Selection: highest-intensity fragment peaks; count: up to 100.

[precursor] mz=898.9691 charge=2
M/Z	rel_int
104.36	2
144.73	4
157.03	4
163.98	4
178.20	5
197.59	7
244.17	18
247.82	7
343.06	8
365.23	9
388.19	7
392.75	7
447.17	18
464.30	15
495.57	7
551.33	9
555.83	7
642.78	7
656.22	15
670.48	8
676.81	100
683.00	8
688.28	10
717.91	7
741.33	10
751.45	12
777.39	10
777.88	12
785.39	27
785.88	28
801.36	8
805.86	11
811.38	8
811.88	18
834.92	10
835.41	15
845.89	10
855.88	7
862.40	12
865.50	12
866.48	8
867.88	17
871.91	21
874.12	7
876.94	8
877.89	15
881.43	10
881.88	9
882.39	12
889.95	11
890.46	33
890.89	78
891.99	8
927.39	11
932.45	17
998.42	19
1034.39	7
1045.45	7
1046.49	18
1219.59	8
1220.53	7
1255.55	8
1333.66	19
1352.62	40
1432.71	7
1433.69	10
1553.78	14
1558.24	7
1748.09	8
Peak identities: 890.46 (p-NH3^2); 785.39 (y15^2); 1333.66 (y13); 1046.49 (y10); 244.17 (y2); 932.45 (y9); 464.30 (b4); 835.41 (y16^2 13C); 1553.78 (b15); 751.45 (b7); 777.88 (b15^2 13C); 865.50 (b8); 834.92 (y16^2); 777.39 (b15^2); 365.23 (b3); 551.33 (b5); 1432.71 (y14)
Match: KVHVSTVNPNYAGGEPK 0.99

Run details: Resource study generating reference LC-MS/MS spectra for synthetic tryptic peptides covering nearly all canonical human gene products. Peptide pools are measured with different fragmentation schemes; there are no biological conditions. Recorded for this sample: run type: standard. Fragment ions were generated by HCD. Source: synthetic peptides.